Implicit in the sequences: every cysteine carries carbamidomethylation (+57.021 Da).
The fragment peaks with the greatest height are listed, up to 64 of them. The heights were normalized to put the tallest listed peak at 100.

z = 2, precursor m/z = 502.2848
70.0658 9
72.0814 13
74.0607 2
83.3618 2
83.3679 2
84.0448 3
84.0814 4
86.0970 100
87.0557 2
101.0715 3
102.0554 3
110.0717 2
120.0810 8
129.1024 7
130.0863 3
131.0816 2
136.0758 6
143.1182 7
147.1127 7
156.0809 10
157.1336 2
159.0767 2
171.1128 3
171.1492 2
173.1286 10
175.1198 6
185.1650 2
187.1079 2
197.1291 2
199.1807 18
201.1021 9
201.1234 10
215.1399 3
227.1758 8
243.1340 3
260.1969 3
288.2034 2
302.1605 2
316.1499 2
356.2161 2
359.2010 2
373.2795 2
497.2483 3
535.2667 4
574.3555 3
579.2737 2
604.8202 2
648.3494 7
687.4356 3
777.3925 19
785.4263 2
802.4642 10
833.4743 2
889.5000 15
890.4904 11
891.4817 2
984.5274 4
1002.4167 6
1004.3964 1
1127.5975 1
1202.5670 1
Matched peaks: y(1) at 175.1198, y(2) at 288.2034, y(4) at 535.2667, y(5) at 648.3494, y(6) at 777.3925, b(2) at 227.1758, b(3) at 356.2161, a(2) at 199.1807, int(SL-CO) at 173.1286, int(SL) at 201.1234, int(LE-CO) at 215.1399, int(LE) at 243.1340, Imm-E-H2O at 84.0448, Imm-L/I at 86.0970, Imm-E at 102.0554
Putative peptide: ILELCSLR
Confidence: 0.99
Mods: only the fixed ones | Mass error: +1.8 ppm | Share of listed intensity explained: 51%

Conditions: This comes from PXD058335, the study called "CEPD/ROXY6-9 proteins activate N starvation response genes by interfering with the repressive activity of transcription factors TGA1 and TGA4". Sample source (organism): Arabidopsis thaliana. Experimental condition: strain: Col-0; material: root; treatment: biotin 150 µM, 1 h; extract: streptavidin pull-down of biotinylated proteins. The digest was prepared with trypsin. The spectra were recorded on Q Exactive HF. Charge deconvolution was applied to those fragments whose charge was readable.